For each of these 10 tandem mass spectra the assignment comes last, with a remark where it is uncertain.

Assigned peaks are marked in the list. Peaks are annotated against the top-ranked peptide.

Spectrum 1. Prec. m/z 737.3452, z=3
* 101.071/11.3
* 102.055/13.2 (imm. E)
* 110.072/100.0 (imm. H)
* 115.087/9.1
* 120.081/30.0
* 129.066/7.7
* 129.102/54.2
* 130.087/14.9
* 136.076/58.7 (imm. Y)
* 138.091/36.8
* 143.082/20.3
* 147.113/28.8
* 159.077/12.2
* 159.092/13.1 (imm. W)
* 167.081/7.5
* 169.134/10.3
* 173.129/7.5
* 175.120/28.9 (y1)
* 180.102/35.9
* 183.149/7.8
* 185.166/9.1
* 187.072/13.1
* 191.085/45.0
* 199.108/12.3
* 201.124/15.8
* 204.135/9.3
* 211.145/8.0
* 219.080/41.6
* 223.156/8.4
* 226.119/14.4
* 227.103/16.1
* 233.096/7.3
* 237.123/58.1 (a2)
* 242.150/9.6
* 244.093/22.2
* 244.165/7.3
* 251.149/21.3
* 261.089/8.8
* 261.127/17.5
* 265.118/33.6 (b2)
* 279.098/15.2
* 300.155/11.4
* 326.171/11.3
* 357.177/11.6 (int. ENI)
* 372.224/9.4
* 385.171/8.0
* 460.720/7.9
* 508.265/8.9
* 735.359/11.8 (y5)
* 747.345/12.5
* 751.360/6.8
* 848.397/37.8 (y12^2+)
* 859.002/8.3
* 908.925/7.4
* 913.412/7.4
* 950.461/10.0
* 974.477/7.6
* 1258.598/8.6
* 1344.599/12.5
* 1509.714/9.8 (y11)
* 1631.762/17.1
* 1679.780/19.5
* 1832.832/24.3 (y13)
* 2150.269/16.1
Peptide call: TYLHWM[+15.9949]ENIRDWC[+71.0371]ISR, probable, 85%
Source protein: Valine--tRNA ligase (valS, Q05873); Residues: 395-410

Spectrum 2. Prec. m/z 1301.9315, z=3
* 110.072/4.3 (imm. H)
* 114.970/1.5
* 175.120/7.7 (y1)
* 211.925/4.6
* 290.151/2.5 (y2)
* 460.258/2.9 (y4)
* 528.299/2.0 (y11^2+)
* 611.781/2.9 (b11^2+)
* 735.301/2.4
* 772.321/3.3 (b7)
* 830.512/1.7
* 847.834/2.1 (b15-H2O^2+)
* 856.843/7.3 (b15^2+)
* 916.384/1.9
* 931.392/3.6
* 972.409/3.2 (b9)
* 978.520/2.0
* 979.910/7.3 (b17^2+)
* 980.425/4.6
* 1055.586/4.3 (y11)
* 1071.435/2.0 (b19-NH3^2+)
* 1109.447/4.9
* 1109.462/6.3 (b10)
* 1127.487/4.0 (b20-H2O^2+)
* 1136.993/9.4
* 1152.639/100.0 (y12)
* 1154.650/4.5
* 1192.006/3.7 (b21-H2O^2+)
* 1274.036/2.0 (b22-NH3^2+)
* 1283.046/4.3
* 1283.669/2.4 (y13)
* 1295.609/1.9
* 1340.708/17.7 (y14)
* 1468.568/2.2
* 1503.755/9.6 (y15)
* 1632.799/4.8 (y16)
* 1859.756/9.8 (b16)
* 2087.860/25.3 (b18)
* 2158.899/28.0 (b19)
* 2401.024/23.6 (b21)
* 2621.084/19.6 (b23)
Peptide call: EREAGNDEAHLMDEDFVEALEYGMPPTGGLGIGIDR, confident, 99%
Share of listed intensity explained: 86%; Bonds covered: 18 of 35; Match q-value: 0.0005; Source protein: Lysine--tRNA ligase (lysS, P37477); Residues: 441-476

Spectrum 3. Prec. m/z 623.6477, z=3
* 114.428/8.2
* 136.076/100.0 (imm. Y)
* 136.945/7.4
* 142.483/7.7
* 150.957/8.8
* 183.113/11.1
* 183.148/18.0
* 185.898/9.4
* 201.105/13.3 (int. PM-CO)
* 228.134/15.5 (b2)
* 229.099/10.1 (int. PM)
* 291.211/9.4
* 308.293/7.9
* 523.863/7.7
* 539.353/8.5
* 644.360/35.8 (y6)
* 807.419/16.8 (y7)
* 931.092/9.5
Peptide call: LNPMVYC[+71.0371]GLYPIDTAK, possible, 60%

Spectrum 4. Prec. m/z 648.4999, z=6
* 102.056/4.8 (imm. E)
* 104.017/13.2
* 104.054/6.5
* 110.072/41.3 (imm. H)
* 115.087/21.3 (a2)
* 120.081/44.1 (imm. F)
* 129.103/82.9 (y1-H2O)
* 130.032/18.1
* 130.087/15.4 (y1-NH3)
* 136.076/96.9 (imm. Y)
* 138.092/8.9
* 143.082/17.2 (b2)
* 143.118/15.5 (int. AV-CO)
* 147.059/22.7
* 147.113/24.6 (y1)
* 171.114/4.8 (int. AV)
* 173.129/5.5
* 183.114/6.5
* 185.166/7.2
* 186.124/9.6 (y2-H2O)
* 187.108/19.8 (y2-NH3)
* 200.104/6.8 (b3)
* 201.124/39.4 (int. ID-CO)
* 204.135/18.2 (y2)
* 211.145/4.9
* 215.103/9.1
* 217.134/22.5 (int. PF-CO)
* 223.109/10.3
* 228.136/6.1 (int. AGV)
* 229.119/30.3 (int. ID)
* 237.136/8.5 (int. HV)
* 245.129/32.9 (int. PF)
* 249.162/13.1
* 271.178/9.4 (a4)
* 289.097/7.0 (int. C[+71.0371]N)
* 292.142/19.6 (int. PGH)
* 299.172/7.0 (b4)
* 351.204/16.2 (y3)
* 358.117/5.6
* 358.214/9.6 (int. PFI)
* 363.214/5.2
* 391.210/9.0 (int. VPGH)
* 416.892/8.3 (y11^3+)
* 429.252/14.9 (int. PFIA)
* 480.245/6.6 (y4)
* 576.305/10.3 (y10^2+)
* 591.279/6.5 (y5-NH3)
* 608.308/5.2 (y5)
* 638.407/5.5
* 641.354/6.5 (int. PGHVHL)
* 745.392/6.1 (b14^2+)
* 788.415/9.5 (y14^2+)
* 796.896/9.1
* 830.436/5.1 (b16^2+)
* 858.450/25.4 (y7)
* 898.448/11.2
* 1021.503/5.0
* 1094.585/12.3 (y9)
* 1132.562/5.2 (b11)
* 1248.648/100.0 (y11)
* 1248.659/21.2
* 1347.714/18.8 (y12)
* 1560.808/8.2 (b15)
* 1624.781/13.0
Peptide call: AAGVKEEDFGKPFIAVC[+71.0371]NSYIDIVPGHVHLQEFGK, probable, 90%
Source protein: Dihydroxy-acid dehydratase (ilvD, P51785); Residues: 24-58

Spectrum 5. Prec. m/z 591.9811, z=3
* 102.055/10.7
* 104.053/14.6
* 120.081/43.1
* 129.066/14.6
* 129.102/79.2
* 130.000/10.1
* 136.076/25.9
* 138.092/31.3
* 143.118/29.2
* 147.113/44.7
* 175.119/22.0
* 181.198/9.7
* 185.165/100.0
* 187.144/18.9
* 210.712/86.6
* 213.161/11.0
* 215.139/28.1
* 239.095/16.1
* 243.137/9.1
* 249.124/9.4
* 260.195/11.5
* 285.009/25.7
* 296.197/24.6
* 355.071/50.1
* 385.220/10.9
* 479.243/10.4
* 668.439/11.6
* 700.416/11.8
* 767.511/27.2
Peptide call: unknown

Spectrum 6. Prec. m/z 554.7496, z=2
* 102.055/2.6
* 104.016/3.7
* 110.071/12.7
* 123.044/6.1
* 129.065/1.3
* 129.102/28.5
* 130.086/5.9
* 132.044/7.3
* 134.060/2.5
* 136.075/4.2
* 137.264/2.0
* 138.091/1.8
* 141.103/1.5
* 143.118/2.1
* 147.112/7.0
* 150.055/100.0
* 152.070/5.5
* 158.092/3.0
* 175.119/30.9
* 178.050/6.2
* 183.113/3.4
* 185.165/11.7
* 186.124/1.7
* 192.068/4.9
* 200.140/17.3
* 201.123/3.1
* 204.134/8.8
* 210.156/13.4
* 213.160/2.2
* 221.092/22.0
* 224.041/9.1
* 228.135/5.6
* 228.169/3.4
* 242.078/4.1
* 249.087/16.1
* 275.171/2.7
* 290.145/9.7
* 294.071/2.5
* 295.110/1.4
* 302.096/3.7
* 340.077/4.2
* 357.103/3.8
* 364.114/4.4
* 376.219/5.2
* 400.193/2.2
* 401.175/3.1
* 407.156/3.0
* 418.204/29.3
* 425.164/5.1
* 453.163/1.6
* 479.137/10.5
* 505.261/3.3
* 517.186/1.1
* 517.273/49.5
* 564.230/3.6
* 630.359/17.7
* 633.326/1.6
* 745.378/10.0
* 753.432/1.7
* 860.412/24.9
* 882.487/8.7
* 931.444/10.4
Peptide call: no confident match

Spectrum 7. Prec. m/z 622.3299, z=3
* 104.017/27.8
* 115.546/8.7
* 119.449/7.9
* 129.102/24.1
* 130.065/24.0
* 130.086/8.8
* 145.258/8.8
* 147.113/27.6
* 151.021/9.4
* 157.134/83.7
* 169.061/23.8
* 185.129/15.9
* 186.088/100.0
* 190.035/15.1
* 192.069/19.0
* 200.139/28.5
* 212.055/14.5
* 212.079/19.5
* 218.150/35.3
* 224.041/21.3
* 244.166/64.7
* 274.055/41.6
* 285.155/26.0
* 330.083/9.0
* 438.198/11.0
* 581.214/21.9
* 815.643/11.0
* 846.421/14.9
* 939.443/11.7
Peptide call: unknown

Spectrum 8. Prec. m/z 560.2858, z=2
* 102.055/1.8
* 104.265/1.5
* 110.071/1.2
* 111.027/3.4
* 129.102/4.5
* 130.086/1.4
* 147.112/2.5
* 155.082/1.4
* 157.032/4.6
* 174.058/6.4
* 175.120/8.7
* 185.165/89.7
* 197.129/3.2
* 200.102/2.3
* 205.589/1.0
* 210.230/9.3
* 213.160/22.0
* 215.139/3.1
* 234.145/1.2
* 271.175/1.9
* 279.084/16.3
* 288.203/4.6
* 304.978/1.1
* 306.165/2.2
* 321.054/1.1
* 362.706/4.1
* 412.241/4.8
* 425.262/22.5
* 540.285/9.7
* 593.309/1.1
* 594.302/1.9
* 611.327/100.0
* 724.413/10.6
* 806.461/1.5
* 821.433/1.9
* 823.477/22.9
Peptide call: none found

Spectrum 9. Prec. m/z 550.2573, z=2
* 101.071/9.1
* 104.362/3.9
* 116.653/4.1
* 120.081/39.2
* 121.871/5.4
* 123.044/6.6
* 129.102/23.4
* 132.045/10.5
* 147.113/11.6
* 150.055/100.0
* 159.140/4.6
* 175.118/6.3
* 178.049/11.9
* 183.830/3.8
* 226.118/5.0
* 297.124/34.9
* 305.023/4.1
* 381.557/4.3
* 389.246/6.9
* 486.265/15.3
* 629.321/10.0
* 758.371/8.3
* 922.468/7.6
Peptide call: unknown

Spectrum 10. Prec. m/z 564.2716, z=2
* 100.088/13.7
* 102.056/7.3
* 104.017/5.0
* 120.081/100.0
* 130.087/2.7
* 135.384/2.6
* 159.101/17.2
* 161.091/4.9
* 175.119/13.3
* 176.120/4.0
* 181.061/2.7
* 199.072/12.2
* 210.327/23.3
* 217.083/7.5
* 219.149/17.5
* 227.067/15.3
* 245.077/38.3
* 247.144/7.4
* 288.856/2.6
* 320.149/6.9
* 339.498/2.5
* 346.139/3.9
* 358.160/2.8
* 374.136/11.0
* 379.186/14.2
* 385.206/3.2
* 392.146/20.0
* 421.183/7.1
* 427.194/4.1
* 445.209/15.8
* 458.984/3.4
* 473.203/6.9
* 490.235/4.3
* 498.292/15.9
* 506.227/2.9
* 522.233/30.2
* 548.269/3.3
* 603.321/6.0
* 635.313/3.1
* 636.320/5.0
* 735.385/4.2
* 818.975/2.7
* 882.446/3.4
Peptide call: none found

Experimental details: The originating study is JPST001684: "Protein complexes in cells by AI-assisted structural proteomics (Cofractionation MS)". Source species: Bacillus subtilis subsp. subtilis str. 168. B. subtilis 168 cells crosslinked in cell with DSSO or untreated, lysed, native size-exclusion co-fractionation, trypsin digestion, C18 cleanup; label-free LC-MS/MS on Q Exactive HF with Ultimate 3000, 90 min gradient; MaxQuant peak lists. Digest: trypsin.